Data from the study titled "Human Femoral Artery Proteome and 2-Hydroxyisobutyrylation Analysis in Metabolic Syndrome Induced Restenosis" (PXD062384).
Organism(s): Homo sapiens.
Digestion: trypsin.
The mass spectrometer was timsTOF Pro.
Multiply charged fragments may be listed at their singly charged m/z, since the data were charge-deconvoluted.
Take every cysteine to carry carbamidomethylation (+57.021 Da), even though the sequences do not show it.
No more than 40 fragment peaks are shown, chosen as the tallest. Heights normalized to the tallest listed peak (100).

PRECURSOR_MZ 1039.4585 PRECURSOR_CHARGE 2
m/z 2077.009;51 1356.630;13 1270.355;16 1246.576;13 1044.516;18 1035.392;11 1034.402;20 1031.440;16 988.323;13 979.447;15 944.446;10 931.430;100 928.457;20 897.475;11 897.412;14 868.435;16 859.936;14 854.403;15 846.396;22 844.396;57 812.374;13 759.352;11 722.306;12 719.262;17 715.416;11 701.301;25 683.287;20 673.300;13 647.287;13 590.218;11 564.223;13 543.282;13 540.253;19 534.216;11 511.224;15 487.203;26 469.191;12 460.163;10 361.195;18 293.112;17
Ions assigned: 361.195 -> y2 +WR; 844.396 -> y6; 931.430 -> y7 +S; 1044.516 -> y8 +L; 1246.576 -> y10 +SD; 487.203 -> b4; 701.301 -> b6 +VD; 1034.402 -> b9 +MSD; 469.191 -> b4-18; 683.287 -> b6-18
First choice: ELDEVDMSDLSPEEQWR [0.90]
Mods: none; Formula: C87H132N22O35S; Calculated monoisotopic mass: 2076.8946 Da; Backbone bonds with an ion: 7 of 16; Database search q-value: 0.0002; Protein match: E3 ubiquitin ligase RNF121 (RNF121, Q9H920); Protein positions: 18-34; Organism: Homo sapiens; Measured neutral mass: 2076.902 Da; Order taken from the database: E1-E4, V5-D6, S8-D9, P12-Q15, W16-R17